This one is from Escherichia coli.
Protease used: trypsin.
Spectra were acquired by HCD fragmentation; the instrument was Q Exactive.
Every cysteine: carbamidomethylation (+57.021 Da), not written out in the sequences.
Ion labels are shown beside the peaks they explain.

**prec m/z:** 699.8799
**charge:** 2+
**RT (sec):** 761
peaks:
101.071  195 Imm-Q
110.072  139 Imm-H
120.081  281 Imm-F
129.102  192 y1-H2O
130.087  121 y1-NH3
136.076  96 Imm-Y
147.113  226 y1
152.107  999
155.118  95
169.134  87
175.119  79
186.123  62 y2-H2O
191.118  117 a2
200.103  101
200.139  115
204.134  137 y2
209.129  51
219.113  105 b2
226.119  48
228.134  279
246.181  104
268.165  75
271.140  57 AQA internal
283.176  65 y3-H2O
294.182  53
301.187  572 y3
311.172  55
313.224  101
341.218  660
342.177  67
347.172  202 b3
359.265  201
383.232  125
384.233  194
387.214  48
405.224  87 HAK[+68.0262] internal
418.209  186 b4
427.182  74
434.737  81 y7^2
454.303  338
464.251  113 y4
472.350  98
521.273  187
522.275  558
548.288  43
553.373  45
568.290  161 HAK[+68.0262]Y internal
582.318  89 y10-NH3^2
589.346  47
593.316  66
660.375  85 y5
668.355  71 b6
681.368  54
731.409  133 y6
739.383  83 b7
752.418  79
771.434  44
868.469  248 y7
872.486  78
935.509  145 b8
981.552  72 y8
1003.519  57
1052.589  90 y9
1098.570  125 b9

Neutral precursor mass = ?
The expression (m/z − 1.00728) × 2 evaluates to 1397.745 Da.

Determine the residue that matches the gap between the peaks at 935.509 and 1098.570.
Observed difference: 163.061. Matching residue: tyrosine (Y). Residue mass: 163.063.

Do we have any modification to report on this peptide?
Yes; crotonylation on K8.

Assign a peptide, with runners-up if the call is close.
FAQAIHAK[+68.0262]YPGK
Posterior probability: 99%
Other candidates: n/a

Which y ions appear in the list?
y1, y2, y3, y4, y5, y6, y7, y8 and y9.

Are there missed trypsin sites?
No missed sites.